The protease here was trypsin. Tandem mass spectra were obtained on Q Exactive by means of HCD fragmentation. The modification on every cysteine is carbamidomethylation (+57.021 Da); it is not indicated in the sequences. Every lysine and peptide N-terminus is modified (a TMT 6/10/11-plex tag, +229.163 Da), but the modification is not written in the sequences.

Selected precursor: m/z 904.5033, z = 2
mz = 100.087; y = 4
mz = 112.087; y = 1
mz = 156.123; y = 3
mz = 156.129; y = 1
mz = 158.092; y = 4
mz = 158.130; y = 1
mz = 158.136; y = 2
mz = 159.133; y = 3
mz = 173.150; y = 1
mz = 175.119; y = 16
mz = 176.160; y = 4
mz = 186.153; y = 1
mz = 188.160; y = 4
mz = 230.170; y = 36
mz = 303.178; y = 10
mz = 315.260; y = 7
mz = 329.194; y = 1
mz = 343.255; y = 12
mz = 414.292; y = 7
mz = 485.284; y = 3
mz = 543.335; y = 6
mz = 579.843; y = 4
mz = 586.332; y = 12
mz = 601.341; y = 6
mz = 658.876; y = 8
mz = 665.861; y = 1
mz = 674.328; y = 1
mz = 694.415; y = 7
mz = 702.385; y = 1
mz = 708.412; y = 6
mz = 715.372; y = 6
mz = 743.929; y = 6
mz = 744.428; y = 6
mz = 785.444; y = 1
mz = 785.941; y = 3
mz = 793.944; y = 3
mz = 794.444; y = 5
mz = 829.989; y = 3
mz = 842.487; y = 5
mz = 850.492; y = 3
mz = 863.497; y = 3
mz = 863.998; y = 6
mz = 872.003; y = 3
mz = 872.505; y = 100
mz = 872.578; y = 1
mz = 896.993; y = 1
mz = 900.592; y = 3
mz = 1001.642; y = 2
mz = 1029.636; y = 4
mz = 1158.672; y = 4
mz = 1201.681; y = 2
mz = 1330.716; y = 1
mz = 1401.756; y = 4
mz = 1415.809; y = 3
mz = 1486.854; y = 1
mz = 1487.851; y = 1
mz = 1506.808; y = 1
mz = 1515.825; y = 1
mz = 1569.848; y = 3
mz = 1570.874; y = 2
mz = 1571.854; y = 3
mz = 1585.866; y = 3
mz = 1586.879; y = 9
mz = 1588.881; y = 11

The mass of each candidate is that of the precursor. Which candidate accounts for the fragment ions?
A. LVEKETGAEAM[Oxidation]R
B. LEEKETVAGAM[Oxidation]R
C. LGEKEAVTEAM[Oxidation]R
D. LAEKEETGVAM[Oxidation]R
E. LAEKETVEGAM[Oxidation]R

Selected: D, LAEKEETGVAM[Oxidation]R. In terms of matched b and y ions, the counts are 6 for A, 7 for B, 6 for C, 13 for D and 10 for E.

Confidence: near certain, 99%
Fragment annotation: 112.087 -> imm(R-NH3) | 158.092 -> y1-NH3 | 175.119 -> y1 | 230.170 -> cleaved tag | 315.260 -> a1 | 329.194 -> y3-CH4SO | 343.255 -> b1 | 414.292 -> b2 | 485.284 -> y5-CH4SO | 543.335 -> b3 | 579.843 -> b6++ | 586.332 -> y6-CH4SO | 658.876 -> b8++ | 708.412 -> b9++ | 715.372 -> y7-CH4SO | 743.929 -> b10++ | 744.428 -> b10++ M+1 | 872.505 -> p-CH4SO++ | 900.592 -> b4 | 1001.642 -> a5 | 1029.636 -> b5 | 1158.672 -> b6 | 1201.681 -> y9-CH4SO | 1330.716 -> y10-CH4SO | 1401.756 -> y11-CH4SO | 1415.809 -> b9 | 1486.854 -> b10 | 1487.851 -> b10 M+1